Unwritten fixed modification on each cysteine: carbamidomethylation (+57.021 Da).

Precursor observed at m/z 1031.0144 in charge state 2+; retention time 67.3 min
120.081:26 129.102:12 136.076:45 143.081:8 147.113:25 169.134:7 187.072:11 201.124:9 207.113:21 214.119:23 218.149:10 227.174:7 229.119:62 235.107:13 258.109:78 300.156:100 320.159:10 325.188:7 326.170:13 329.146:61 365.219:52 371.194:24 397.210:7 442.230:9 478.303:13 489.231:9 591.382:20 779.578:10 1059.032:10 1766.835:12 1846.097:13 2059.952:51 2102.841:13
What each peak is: 147.113 y1 | 218.149 y2 | 365.219 y3 | 478.303 y4 | 591.382 y5 | 229.119 b2 | 300.156 b3 | 371.194 b4 | 442.230 b5 | 129.102 y1-H2O | 201.124 a2 | 143.081 internal-AA | 187.072 internal-DA | 207.113 internal-AY-CO | 214.119 internal-AAA | 227.174 internal-LI | 235.107 internal-AY | 258.109 internal-DAA | 320.159 internal-TAF | 329.146 internal-DAAA | 120.081 imm. F | 136.076 imm. Y
Possible peptides:
1. LDAAAYGTDSGETAFLIFAK (90%)
Monoisotopic mass: 2060.0102 Da
Error: +1.9 ppm
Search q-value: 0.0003
Precursor neutral mass: 2060.014 Da

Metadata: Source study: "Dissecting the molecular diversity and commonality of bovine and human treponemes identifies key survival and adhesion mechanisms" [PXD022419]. Experimental condition: organism: Treponema pedis; material: cell pellet. Peptides were produced with trypsin as the protease. The mass spectrometer was Q Exactive.